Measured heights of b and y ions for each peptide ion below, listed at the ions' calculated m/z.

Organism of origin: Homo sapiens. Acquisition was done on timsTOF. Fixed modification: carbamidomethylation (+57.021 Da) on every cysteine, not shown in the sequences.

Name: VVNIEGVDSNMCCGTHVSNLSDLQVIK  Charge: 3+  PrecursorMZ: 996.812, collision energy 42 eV
313.187 82% b3
426.271 65% b4
555.314 33% b5
600.408 57% y5
612.335 77% b6
711.404 45% b7
802.467 46% y7
826.430 44% b8
887.371 12% b16^2
915.945 94% y16^2
1027.505 67% b10
1038.487 87% y18^2
1082.003 62% y19^2
1116.626 51% y10
1139.517 100% y20^2
1158.546 10% b11
1189.051 53% y21^2
1215.694 10% y11
1217.562 71% y22^2
1282.083 73% y23^2
1338.625 51% y24^2
1352.753 47% y12
1395.646 81% y25^2

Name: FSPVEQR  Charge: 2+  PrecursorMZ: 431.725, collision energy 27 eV
303.178 61% y2
431.229 69% b4
432.220 100% y3
531.289 17% y4
628.341 20% y5
688.330 43% b6
715.373 55% y6

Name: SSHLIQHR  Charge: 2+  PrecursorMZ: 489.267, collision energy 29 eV
312.130 43% b3
425.214 32% b4
440.236 100% y3
538.298 50% b5
553.320 49% y4
666.357 13% b6
666.405 28% y5
803.464 21% y6
890.495 29% y7

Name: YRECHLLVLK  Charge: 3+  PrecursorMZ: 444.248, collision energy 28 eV
260.197 53% y2
373.656 41% b5^2
430.198 57% b6^2
441.765 45% y7^2
449.214 22% b3
472.349 20% y4
486.740 100% b7^2
585.433 43% y5
609.245 99% b4
746.304 51% b5
859.388 34% b6
972.472 28% b7
1071.540 35% b8

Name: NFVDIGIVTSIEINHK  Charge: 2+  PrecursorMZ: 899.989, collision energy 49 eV
262.119 42% b2
361.187 61% b3
398.215 70% y3
476.214 100% b4
511.299 59% y4
589.298 37% b5
640.341 96% y5
646.320 23% b6
753.425 39% y6
759.404 40% b7
840.457 24% y7
941.505 45% y8
1040.573 54% y9
1153.658 25% y10
1210.679 34% y11
1438.790 17% y13

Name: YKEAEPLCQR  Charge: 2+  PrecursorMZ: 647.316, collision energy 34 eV
421.208 32% b3
463.208 18% y3
492.245 64% b4
576.292 100% y4
621.288 7% b5
673.345 39% y5
802.388 37% y6
873.425 34% y7
1002.467 56% y8

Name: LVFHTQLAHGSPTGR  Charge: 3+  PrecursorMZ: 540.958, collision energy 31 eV
213.160 14% b2
356.180 57% y7^2
420.242 18% b7^2
430.241 44% y4
448.241 28% y9^2
497.287 32% b4
512.270 27% y10^2
517.273 22% y5
524.290 40% b9^2
562.794 42% y11^2
574.294 58% y6
598.335 8% b5
631.323 24% y12^2
695.367 12% b13^2
704.858 100% y13^2
711.353 42% y7
726.393 24% b6
754.392 16% y14^2
782.390 42% y8
839.477 31% b7
895.474 34% y9
910.515 17% b8
1023.533 14% y10
1124.581 12% y11

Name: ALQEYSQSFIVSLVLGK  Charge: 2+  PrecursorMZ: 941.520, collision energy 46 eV
313.187 15% b3
416.287 92% y4
442.230 53% b4
616.403 99% y6
692.325 100% b6
715.471 77% y7
820.384 77% b7
828.555 34% y8
907.416 70% b8
975.624 89% y9
1062.656 77% y10

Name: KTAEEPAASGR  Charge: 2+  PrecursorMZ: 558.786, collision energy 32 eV
461.247 98% y5
558.299 64% y6
559.272 20% b5
687.342 47% y7
816.385 100% y8
885.431 34% b9
887.422 30% y9
988.469 54% y10

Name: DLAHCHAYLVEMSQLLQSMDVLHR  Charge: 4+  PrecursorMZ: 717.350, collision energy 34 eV
262.669 34% y4^2
403.174 79% b7^2
425.262 4% y3
484.706 54% b8^2
524.330 34% y4
541.248 30% b9^2
590.782 55% b10^2
597.245 23% b5
606.332 46% y10^2
639.357 26% y5
655.303 100% b11^2
713.877 38% y12^2
734.304 33% b6
764.340 39% b13^2
770.398 36% y6
779.397 4% y13^2
828.369 46% b14^2
843.919 57% y14^2
857.430 22% y7
884.911 26% b15^2
893.453 47% y15^2
941.453 23% b16^2
949.995 20% y16^2
968.404 34% b8
985.488 33% y8
1098.572 15% y9
1180.557 22% b10
1211.656 17% y10